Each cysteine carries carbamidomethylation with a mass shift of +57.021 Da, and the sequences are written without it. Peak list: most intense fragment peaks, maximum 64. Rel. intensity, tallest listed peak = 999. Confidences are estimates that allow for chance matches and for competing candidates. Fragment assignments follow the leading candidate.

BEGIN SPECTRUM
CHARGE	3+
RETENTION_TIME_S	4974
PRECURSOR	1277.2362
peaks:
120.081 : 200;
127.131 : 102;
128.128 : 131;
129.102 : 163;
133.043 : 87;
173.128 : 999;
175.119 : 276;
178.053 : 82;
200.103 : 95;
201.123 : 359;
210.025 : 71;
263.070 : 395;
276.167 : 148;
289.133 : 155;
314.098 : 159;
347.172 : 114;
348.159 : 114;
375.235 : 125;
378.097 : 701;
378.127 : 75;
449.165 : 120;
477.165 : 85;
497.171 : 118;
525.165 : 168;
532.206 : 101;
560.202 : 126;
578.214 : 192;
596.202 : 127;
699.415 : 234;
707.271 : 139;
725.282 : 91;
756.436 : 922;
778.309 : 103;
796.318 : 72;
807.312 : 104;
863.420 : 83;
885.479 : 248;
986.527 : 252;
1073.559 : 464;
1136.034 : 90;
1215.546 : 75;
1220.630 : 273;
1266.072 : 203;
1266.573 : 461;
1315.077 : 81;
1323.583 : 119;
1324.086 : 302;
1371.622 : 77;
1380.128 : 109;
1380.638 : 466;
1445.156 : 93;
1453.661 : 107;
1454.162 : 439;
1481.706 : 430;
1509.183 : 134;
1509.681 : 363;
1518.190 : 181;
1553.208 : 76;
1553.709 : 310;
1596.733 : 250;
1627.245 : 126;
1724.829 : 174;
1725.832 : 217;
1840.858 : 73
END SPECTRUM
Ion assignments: 120.081 Imm-F, 133.043 Imm-C(cam), 173.128 a2, 175.119 y1, 200.103 internal AQ, 201.123 b2, 263.070 internal M(ox)D, 276.167 y2, 289.133 internal CK, 347.172 internal FAQ, 348.159 b3, 375.235 y3, 378.097 internal M(ox)DD, 378.127 internal DDF, 449.165 internal CCK, 477.165 internal VM(ox)DD, 525.165 internal M(ox)DDF, 560.202 b5-H2O, 578.214 b5, 699.415 y6, 707.271 b6-H2O, 725.282 b6, 756.436 y7, 778.309 b7-H2O, 796.318 b7, 885.479 y8, 986.527 y9, 1073.559 y10, 1215.546 y21²⁺, 1220.630 y11, 1266.072 y22²⁺, 1266.573 y22²⁺ 13C, 1315.077 y23-NH3²⁺, 1323.583 y23²⁺, 1324.086 y23²⁺ 13C, 1371.622 y24-NH3²⁺, 1380.128 y24²⁺, 1445.156 y25-NH3²⁺, 1453.661 y25²⁺, 1481.706 y13, 1509.183 y26-NH3²⁺, 1509.681 y26-NH3²⁺ 13C, 1553.208 y27²⁺, 1596.733 y14, 1724.829 y15, 1725.832 y15 13C
Plausible peptides: {"TVM(ox)DDFAQFLDTCCKAADKDTCFSTEGPNLVTR": "confident"}
Modifications: oxidation on M3
Theoretical neutral mass: 3828.6739 Da
Protein match: Albumin (Alb, P07724)
Protein positions: 570-602
Organism: Mus musculus
Order taken from the database: T1-V2, C13-D18, T21-C22, P28-L30

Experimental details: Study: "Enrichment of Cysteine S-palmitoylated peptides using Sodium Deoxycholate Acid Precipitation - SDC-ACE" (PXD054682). The study covers Acyrthosiphon pisum and Mus musculus. Sample conditions: material: tissue membrane protein fraction (pooled TMT mix of six tissues); tmt channels: kidney, heart, brain, liver, brown adipose tissue, white adipose tissue (2 replicates each), tissue mixture; extract: SDC-ACE enriched de-palmitoylated peptides; method: TMTpro labelling, high pH RP fractionation, Orbitrap Exploris 480, HCD; fraction: high pH fraction 01. Digestion: trypsin. Fragmentation was carried out by HCD.